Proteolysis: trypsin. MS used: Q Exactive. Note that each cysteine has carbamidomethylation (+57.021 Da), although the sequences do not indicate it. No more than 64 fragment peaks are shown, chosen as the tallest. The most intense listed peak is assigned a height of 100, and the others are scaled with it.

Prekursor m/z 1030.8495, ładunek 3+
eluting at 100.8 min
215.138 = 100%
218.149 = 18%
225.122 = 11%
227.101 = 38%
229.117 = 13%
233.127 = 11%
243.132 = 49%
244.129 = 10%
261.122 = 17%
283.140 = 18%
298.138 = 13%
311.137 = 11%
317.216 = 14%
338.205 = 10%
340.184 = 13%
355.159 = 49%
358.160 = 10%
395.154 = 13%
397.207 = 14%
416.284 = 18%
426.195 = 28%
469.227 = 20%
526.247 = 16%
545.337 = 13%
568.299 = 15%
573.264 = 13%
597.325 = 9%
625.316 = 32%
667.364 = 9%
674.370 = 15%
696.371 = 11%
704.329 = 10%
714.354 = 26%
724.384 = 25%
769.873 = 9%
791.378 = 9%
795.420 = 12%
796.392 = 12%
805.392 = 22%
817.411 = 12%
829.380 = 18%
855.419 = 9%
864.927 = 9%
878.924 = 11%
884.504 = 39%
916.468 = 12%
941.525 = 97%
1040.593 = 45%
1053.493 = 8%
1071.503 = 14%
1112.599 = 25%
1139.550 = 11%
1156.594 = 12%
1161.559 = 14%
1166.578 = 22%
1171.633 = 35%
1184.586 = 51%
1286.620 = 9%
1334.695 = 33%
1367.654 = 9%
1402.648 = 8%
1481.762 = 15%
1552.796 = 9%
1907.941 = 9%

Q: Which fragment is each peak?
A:
218.149 → y2
317.216 → y3
416.284 → y4
674.370 → y6
884.504 → y8
941.525 → y9
1040.593 → y10
1171.633 → y11
1334.695 → y12
1481.762 → y13
1552.796 → y14
243.132 → b2
1071.503 → b9
1184.586 → b10
769.873 → b13 2+
805.392 → b14 2+
878.924 → b15 2+
225.122 → b2-H2O
338.205 → b3-H2O
1053.493 → b9-H2O
1166.578 → b10-H2O
796.392 → b14-H2O 2+
215.138 → a2
1156.594 → a10
227.101 → int(PE)
229.117 → int(LD)
311.137 → int(FY)
340.184 → int(LPE)
355.159 → int(PEQ)
358.160 → int(EEV)
397.207 → int(GPIE)
426.195 → int(PEQA)
469.227 → int(PIEE)
573.264 → int(PEQAF)
667.364 → int(PIEEVV)

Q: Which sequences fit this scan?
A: EILDGKYDHLPEQAFYMVGPIEEVVAK 99%

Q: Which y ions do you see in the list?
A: y2, y3, y4, y6, y8, y9, y10, y11, y12, y13 and y14.

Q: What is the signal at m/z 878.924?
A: Identity of m/z 878.924: b15 2+ - the first 15 residues (EILDGKYDHLPEQAF), charge 2+.